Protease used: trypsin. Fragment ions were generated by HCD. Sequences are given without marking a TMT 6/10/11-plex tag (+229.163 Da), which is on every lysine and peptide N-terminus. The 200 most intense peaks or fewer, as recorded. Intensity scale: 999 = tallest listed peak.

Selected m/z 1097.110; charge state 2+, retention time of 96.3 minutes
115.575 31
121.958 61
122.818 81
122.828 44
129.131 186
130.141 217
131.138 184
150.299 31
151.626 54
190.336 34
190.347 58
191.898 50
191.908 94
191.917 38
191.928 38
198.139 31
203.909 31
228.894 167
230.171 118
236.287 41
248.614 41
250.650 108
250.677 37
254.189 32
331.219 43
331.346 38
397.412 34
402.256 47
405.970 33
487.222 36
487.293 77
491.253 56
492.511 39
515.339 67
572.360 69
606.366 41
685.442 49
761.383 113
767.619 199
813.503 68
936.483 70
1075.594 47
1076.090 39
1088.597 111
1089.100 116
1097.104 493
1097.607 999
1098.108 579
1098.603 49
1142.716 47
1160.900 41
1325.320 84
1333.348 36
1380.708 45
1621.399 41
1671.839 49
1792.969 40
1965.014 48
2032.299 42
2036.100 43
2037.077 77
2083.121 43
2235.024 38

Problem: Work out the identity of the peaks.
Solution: 606.366 y_3 +ETK, 936.483 y_6 +SNE, 1380.708 y_10, 331.219 b_1 +T, 402.256 b_2 +A, 515.339 b_3 +L, 572.360 b_4 +G, 685.442 b_5 +L, 813.503 b_6 +Q, 1088.597 p-17^2, 1097.104 p^2, 230.171 whole tag, 129.131 reporter ion, 130.141 reporter ion, 131.138 reporter ion, 1089.100 p-17^2+i, 1097.607 p^2+i, 1098.108 p^2+2i, 1098.603 p^2+3i

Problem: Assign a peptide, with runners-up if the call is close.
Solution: TALGLQTETISNEETK (0.99)

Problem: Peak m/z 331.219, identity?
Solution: Identity of m/z 331.219: b_1 - the first residue (T), charge 1+.

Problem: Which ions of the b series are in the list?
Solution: b1, b2, b3, b4, b5 and b6.

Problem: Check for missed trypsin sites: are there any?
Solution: Missed sites: 0.